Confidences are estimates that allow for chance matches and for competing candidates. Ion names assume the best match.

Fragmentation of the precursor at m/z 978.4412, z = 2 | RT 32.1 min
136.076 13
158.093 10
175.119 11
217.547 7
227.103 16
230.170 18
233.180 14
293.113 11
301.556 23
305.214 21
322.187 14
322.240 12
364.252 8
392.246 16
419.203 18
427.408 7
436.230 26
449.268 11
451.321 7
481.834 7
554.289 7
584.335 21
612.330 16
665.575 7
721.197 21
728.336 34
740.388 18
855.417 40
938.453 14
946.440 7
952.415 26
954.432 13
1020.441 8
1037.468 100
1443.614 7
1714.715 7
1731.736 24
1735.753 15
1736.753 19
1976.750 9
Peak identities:
* 175.12 = y(1)
* 322.19 = y(2)
* 436.23 = y(3)
* 728.34 = y(5)
* 954.43 = y(7)
* 392.25 = b(1)
* 449.27 = b(2)
* 612.33 = b(3)
* 740.39 = b(4)
* 855.42 = b(5)
* 158.09 = y(1)-NH3
* 419.20 = y(3)-NH3
* 1037.47 = y(8)-CH4SO
* 1443.61 = y(11)-CH4SO
* 938.45 = b(6)-CH4SO
* 364.25 = a(1)
* 584.34 = a(3)
* 946.44 = precursor-CH4SO^2
* 136.08 = imm. Y
* 305.21 = tag ion
Hits:
- [+304.2071]-SGYQDM[+15.9949]PEYENFR - 0.99
Modifications: a TMTpro tag on the N-terminus and oxidation on M6
Error: -0.7 ppm
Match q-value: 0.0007
Measured neutral mass: 1954.868 Da
Residues whose order the peaks leave open: P7-E8, Y9-E10

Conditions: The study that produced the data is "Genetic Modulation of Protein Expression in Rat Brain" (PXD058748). Taxon: Rattus norvegicus. Brain proteomes of two parental rat strains and 29 HXB/BXH recombinant inbred strains were profiled by TMT-based proteomics to map genetic regulation of protein expression. Runs are fractions of pooled TMT-labelled samples, so individual strains are mixed within each run. Sample details: material: whole brain. Enzyme used for proteolysis: trypsin. Instrument: Orbitrap Fusion; fragmentation: HCD.